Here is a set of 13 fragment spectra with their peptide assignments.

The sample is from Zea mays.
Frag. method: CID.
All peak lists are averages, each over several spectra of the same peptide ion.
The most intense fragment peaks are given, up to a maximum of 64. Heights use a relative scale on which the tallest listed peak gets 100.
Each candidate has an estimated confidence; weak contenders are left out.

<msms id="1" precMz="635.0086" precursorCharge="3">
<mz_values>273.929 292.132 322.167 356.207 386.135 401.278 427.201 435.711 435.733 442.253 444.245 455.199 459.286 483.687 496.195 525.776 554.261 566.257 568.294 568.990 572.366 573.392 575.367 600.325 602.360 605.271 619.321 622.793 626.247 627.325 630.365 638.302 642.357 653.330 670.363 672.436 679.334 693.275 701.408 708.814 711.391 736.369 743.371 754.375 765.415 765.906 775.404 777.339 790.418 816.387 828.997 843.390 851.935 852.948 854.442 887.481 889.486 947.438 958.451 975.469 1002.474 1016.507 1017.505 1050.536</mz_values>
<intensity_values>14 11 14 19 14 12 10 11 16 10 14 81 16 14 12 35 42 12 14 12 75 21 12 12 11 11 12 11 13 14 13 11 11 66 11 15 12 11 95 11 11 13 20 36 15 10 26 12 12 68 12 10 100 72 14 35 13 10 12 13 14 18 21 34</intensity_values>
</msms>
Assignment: SIPGHYVVYWELLQAK - 90%
Backbone bonds with an ion: 7 of 15
Order taken from the database: S1-I2, P3-V7, L13-K16
Assignments: [(292.132, "internal PGH"), (356.207, "internal ELL"), (435.733, "y7-NH3^2"), (442.253, "y4-NH3"), (444.245, "y7^2"), (455.199, "internal PGHY"), (459.286, "y4"), (525.776, "y8^2"), (554.261, "internal PGHYV"), (568.294, "y14^3"), (572.366, "y5"), (653.330, "internal PGHYVV"), (701.408, "y6"), (736.369, "b7-H2O"), (754.375, "b7"), (765.906, "y12-H2O^2"), (851.935, "y14^2"), (887.481, "y7"), (1016.507, "b9"), (1017.505, "b9+i"), (1050.536, "y8")]

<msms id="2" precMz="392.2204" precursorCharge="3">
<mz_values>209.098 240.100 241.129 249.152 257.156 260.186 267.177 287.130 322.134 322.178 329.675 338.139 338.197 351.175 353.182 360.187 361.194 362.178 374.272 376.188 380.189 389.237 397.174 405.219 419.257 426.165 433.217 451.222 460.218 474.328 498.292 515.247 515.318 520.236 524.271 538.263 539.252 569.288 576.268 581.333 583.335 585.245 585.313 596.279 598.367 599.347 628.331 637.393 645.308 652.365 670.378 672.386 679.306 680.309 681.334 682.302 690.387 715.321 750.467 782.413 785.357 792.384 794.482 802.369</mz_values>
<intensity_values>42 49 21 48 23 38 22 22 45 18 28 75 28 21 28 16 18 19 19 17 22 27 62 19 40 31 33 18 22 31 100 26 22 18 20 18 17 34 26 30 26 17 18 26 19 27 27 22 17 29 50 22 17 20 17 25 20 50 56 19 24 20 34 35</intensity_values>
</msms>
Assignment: SEAHLYTIIK - 90%
Backbone bonds with an ion: 4 of 9
Order taken from the database: S1-H4, I8-K10
Assignments: [(351.175, "b6^2"), (474.328, "y4"), (538.263, "b5"), (637.393, "y5"), (750.467, "y6"), (802.369, "b7")]

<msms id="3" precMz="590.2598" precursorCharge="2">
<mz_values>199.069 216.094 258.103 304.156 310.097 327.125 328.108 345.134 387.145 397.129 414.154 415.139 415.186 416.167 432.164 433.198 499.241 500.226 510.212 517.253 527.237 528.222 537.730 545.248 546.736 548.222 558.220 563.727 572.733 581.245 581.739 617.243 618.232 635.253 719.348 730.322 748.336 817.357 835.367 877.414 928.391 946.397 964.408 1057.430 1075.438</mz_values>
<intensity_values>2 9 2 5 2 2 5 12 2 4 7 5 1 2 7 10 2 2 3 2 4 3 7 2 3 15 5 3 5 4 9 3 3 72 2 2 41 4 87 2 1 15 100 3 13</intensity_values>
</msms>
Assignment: SQESLSDEER - 99%
Backbone bonds with an ion: 8 of 9
Order taken from the database: E9-R10
Assignments: [(199.069, "b2-NH3"), (216.094, "b2"), (258.103, "internal QE"), (304.156, "y2"), (327.125, "b3-H2O"), (328.108, "b3-NH3"), (345.134, "b3"), (414.154, "b4-H2O"), (415.139, "b4-NH3"), (415.186, "y3-H2O"), (416.167, "y3-NH3"), (432.164, "b4"), (433.198, "y3"), (517.253, "a5"), (527.237, "b5-H2O"), (528.222, "b5-NH3"), (537.730, "y9-H2O^2"), (545.248, "b5"), (546.736, "y9^2"), (548.222, "y4"), (581.245, "parent-H2O^2"), (581.739, "parent-NH3^2"), (617.243, "y5-H2O"), (618.232, "y5-NH3"), (635.253, "y5"), (730.322, "y6-H2O"), (748.336, "y6"), (817.357, "y7-H2O"), (835.367, "y7"), (946.397, "y8-H2O"), (964.408, "y8"), (1075.438, "y9-NH3")]

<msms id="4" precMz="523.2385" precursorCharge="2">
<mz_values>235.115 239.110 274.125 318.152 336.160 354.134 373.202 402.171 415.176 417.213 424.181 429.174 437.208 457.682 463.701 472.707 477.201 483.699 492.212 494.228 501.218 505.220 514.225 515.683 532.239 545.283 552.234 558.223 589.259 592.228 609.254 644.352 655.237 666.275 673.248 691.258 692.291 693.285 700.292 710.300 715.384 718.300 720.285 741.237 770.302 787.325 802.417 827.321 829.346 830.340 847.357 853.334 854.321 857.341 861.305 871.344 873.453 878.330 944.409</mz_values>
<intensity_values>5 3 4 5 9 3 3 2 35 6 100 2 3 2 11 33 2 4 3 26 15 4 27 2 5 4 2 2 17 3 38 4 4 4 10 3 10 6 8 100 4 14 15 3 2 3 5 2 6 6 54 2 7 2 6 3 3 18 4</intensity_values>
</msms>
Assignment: TPHTDGFDR - 99%
Backbone bonds with an ion: 7 of 8
Order taken from the database: F7-D8
Assignments: [(235.115, "internal PH"), (239.110, "internal HT"), (318.152, "b3-H2O"), (336.160, "b3"), (354.134, "internal HTD"), (415.176, "y7-H2O^2"), (424.181, "y7^2"), (437.208, "b4"), (463.701, "y8-H2O^2"), (472.707, "y8^2"), (477.201, "y4-NH3"), (494.228, "y4"), (514.225, "parent-H2O^2"), (552.234, "b5"), (592.228, "y5-NH3"), (609.254, "b6"), (692.291, "y6-H2O"), (693.285, "y6-H2O+i"), (710.300, "y6"), (829.346, "y7-H2O"), (847.357, "y7"), (853.334, "b8-H2O"), (871.344, "b8"), (944.409, "y8")]

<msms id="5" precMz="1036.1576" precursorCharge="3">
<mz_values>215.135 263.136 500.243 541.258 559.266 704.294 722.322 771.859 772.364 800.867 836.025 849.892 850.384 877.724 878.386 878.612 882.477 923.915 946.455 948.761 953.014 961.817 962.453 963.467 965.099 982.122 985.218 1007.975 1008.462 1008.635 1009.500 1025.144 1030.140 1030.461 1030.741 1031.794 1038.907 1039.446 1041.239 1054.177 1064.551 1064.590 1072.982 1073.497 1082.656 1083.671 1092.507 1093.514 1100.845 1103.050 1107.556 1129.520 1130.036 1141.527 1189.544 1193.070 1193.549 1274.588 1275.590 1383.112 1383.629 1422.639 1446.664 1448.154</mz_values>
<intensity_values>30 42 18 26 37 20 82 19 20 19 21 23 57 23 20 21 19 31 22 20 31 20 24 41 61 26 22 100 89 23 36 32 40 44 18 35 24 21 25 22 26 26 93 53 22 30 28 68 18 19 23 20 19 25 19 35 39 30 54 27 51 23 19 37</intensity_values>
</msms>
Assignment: TLQDTYQLEPAGSHGVWGLDDYHFLPF - 90%
Backbone bonds with an ion: 9 of 26
Order taken from the database: T1-L2, Q3-T5, G12-L25, P26-F27
Assignments: [(215.135, "b2"), (263.136, "y2"), (541.258, "b5-H2O"), (559.266, "b5"), (704.294, "b6-H2O"), (722.322, "b6"), (850.384, "b7"), (923.915, "y16^2"), (946.455, "b8-NH3"), (962.453, "b18-NH3^2"), (963.467, "b8"), (1007.975, "y18^2"), (1008.462, "y18^2+i"), (1030.140, "parent-H2O^3"), (1030.461, "parent-NH3^3"), (1092.507, "b9"), (1189.544, "b10"), (1193.070, "y21^2"), (1274.588, "y22^2"), (1422.639, "b25^2"), (1446.664, "y25^2")]

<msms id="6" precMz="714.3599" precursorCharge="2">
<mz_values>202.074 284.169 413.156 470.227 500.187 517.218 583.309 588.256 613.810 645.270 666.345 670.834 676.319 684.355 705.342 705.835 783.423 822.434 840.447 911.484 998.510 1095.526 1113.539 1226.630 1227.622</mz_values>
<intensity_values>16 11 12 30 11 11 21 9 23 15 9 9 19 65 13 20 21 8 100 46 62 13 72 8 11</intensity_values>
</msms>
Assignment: SNLDSAGVTLGEHK - 99%
Backbone bonds with an ion: 11 of 13
Order taken from the database: G11-E12, H13-K14
Assignments: [(202.074, "b2"), (284.169, "y2"), (413.156, "b4-NH3"), (470.227, "y4"), (500.187, "b5-NH3"), (517.218, "b5"), (583.309, "y5"), (588.256, "b6"), (613.810, "y12^2"), (645.270, "b7"), (666.345, "y6-H2O"), (670.834, "y13^2"), (684.355, "y6"), (705.342, "parent-H2O^2"), (705.835, "parent-NH3^2"), (783.423, "y7"), (822.434, "y8-H2O"), (840.447, "y8"), (911.484, "y9"), (998.510, "y10"), (1095.526, "y11-H2O"), (1113.539, "y11"), (1226.630, "y12"), (1227.622, "y12+i")]

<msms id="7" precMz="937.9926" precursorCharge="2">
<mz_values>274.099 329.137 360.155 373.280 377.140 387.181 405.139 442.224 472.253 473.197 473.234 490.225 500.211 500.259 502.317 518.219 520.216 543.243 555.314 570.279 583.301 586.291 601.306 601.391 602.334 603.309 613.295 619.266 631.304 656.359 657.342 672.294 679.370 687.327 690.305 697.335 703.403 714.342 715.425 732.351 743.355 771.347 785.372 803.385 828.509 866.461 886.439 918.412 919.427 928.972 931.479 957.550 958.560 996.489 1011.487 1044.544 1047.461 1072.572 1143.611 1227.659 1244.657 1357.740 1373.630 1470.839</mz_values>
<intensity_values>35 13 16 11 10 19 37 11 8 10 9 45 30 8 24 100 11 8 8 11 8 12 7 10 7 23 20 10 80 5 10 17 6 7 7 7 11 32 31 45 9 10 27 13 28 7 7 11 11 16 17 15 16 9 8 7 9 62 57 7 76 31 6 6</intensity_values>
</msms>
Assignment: SADMLLTADELNVELIK - 99%
Backbone bonds with an ion: 12 of 16
Protein: Fructokinase-1 (FRK1, Q6XZ79)
Protein positions: 114-130
Taxon: Zea mays
Order taken from the database: S1-D3, L15-K17
Assignments: [(274.099, "b3"), (360.155, "internal DML"), (373.280, "y3"), (377.140, "a4"), (405.139, "b4"), (473.234, "internal DMLL"), (490.225, "a5"), (500.211, "b5-H2O"), (502.317, "y4"), (518.219, "b5"), (601.391, "y5"), (603.309, "a6"), (613.295, "b6-H2O"), (631.304, "b6"), (679.370, "y12^2"), (714.342, "b7-H2O"), (715.425, "y6"), (732.351, "b7"), (785.372, "b8-H2O"), (803.385, "b8"), (828.509, "y7"), (918.412, "b9"), (919.427, "b9+i"), (928.972, "parent-H2O^2"), (957.550, "y8"), (958.560, "y8+i"), (1047.461, "b10"), (1072.572, "y9"), (1143.611, "y10"), (1244.657, "y11"), (1357.740, "y12"), (1373.630, "b13"), (1470.839, "y13")]

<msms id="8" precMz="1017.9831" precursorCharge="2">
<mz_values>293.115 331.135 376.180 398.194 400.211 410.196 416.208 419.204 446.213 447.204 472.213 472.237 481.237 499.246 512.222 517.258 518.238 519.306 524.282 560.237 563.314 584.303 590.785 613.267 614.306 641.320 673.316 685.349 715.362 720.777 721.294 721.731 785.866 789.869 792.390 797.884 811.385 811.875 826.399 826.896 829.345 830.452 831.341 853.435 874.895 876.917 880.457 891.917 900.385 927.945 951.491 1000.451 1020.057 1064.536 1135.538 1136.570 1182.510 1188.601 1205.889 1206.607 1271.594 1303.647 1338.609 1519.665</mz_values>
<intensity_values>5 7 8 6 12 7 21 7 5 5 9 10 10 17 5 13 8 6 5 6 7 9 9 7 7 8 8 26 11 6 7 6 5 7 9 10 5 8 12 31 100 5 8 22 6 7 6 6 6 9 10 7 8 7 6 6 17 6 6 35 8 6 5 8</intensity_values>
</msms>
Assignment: TTAAATPAPAPNAAPGYAGMAY - 90%
Backbone bonds with an ion: 10 of 21
Order taken from the database: T1-A5, P9-A10, P11-N12, G16-Y17, A18-Y22
Assignments: [(331.135, "internal AGMA"), (398.194, "b5-H2O"), (416.208, "b5"), (499.246, "b6-H2O"), (512.222, "y5"), (517.258, "b6"), (614.306, "b7"), (685.349, "b8"), (829.345, "y8"), (853.435, "b10"), (900.385, "y9"), (1064.536, "b12"), (1135.538, "b13"), (1182.510, "y12"), (1188.601, "b14-H2O"), (1206.607, "b14"), (1303.647, "b15")]

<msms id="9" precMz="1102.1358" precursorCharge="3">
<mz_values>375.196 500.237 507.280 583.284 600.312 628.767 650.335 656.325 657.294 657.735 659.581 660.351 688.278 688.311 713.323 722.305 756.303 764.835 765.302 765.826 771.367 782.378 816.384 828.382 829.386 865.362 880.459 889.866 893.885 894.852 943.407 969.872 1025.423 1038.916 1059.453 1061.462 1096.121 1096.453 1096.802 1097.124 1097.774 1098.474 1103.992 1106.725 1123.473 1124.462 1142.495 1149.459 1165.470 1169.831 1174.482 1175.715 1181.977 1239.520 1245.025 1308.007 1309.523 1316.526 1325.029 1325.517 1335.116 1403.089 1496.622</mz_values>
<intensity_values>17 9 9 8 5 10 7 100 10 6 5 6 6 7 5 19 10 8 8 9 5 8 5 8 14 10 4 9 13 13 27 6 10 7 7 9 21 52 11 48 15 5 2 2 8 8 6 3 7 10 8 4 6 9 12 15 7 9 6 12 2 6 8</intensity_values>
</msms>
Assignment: SGLGGQTSQQDGNSGGSGSNSQGNAQDGDPPSNKN - 90%
Backbone bonds with an ion: 15 of 34
Order taken from the database: S1-Q6, T7-S8, Q10-D11, G12-S17, S19-N20, S21-Q22, A25-Q26, P30-S32, N33-N35
Assignments: [(375.196, "y3"), (500.237, "b6"), (583.284, "b7-H2O"), (628.767, "y12^2"), (656.325, "y6"), (657.294, "y13^2"), (688.311, "b8"), (756.303, "y15-NH3^2"), (764.835, "y15^2"), (771.367, "y7"), (816.384, "b9"), (828.382, "y8"), (865.362, "y17^2"), (893.885, "y18^2"), (943.407, "y9"), (1059.453, "b11"), (1096.121, "parent-H2O^3"), (1096.453, "parent-NH3^3"), (1096.802, "parent-NH3^3+i"), (1098.474, "b12-H2O"), (1123.473, "y24^2"), (1124.462, "y11-H2O"), (1142.495, "y11"), (1239.520, "y12-NH3"), (1245.025, "y26^2"), (1403.089, "y29^2")]

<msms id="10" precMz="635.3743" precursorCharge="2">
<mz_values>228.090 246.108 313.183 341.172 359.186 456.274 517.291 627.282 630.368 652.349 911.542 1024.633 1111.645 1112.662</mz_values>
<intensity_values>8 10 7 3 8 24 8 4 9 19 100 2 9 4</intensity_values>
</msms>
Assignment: SASLPALLQELK - 90%
Backbone bonds with an ion: 5 of 11
Order taken from the database: S1-A2, P5-L7, Q9-K12
Assignments: [(228.090, "b3-H2O"), (246.108, "b3"), (341.172, "b4-H2O"), (359.186, "b4"), (456.274, "y8^2"), (517.291, "y4"), (630.368, "y5"), (652.349, "internal PALLQE"), (911.542, "y8"), (1024.633, "y9"), (1111.645, "y10"), (1112.662, "y10+i")]

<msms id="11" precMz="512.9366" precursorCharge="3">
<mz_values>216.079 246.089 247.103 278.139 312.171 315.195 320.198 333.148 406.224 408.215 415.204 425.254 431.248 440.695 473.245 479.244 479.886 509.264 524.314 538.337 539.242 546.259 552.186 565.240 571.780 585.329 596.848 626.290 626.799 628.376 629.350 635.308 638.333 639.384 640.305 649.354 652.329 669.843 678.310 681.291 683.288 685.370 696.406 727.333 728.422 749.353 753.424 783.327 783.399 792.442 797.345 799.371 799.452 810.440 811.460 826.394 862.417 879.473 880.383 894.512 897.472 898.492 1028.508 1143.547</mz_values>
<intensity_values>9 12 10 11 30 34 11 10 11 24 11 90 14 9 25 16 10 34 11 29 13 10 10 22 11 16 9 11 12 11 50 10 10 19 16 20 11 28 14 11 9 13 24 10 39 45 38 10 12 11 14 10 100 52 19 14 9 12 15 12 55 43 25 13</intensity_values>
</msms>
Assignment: TPPVNMSGGGTLLHR - 99%
Backbone bonds with an ion: 12 of 14
Order taken from the database: P3-V4, H14-R15
Assignments: [(278.139, "b3-H2O"), (312.171, "y2"), (320.198, "y5^2"), (408.215, "internal PPVN"), (425.254, "y3"), (479.244, "y14^3"), (509.264, "b5"), (538.337, "y4"), (571.780, "y11^2"), (626.290, "internal PPVNMS"), (639.384, "y5"), (640.305, "b6"), (669.843, "y13^2"), (696.406, "y6"), (727.333, "b7"), (753.424, "y7"), (792.442, "y8-H2O"), (810.440, "y8"), (879.473, "y9-H2O"), (880.383, "b10-H2O"), (897.472, "y9"), (1028.508, "y10")]

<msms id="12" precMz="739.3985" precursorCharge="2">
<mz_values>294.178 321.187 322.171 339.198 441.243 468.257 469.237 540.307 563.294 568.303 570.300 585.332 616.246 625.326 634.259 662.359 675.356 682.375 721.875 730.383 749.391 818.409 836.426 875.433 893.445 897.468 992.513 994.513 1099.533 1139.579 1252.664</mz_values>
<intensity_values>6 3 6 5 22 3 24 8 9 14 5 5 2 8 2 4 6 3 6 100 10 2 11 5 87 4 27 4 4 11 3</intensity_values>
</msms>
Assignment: QPIFVGSSVSDTIK - 99%
Backbone bonds with an ion: 9 of 13
Order taken from the database: S10-K14
Assignments: [(321.187, "b3-H2O"), (322.171, "b3-NH3"), (339.198, "b3"), (468.257, "b4-H2O"), (469.237, "b4-NH3"), (563.294, "y5"), (568.303, "b5-NH3"), (570.300, "y11^2"), (585.332, "b5"), (625.326, "b6-NH3"), (662.359, "y6"), (675.356, "y13^2"), (730.383, "parent-H2O^2"), (749.391, "y7"), (818.409, "y8-H2O"), (836.426, "y8"), (875.433, "y9-H2O"), (893.445, "y9"), (897.468, "b9-H2O"), (992.513, "y10"), (1099.533, "b11-H2O"), (1139.579, "y11"), (1252.664, "y12")]

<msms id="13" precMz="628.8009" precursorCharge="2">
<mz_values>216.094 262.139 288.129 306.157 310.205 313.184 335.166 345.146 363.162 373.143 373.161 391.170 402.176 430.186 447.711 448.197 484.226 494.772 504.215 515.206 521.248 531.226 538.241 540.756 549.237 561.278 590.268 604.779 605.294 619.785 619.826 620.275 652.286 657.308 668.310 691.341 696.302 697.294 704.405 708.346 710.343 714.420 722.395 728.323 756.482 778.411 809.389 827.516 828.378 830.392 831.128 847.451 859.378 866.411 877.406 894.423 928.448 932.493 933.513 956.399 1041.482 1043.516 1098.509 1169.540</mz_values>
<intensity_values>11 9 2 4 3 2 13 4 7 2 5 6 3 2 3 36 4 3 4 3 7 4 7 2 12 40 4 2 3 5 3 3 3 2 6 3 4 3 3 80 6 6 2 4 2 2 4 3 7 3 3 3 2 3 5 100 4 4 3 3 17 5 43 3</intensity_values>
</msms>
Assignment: SAGFWFLGEDK - 99%
Backbone bonds with an ion: 9 of 10
Order taken from the database: D10-K11
Assignments: [(216.094, "b3"), (262.139, "y2"), (335.166, "a4"), (345.146, "b4-H2O"), (363.162, "b4"), (373.161, "y3-H2O"), (391.170, "internal GFW"), (430.186, "y4-H2O"), (447.711, "y7^2"), (448.197, "y4"), (521.248, "y8^2"), (531.226, "b5-H2O"), (538.241, "internal GFWF"), (540.756, "y9-H2O^2"), (549.237, "b5"), (561.278, "y5"), (619.785, "parent-H2O^2"), (620.275, "parent-NH3^2"), (668.310, "a6"), (696.302, "b6"), (697.294, "b6+i"), (708.346, "y6"), (809.389, "b7"), (866.411, "b8"), (877.406, "y7-NH3"), (894.423, "y7"), (1041.482, "y8"), (1098.509, "y9"), (1169.540, "y10")]